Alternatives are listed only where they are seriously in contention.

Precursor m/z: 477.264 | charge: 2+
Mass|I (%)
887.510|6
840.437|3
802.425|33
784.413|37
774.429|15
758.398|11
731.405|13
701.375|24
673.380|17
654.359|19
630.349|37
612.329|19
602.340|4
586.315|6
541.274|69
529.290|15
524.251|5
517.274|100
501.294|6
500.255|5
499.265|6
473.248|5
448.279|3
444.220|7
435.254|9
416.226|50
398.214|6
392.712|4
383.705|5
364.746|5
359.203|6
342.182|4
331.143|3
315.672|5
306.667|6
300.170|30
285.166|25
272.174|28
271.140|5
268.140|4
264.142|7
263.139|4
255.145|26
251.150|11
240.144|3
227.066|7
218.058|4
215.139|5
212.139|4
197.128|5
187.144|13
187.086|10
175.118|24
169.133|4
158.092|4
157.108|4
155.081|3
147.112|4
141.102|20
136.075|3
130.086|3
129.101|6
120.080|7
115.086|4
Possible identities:
- LWLPGPDR, 98%
Mods: none
Elemental formula: C45H68N12O11
Bond coverage: 5 of 7
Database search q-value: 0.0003
Protein: 3-methyl-2-oxobutanoate dehydrogenase subunit beta (bkdB, P9WIS1)
Residues: 329-336
Fragment assignments: y1-H2O = 157.108, y1-NH3 = 158.092, y1 = 175.118, y5 2+ = 271.140, a2 = 272.174, b2 = 300.170, y4 = 444.220, y5-NH3 = 524.251, y5 = 541.274, y6 = 654.359, y7 = 840.437
Probably mixed in: RQPFTATITGSPR/3 at m/z 477.93, with b2 = 285.166, y3 = 359.203, y4 = 416.226, y5 = 517.274, b4 = 529.290, b6 = 701.375, y7 = 731.405, b7 = 802.425

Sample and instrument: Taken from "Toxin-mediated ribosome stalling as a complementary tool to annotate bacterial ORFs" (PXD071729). The sample was obtained from Mycobacterium tuberculosis H37Rv. The protease here was trypsin. Spectra from Orbitrap Eclipse.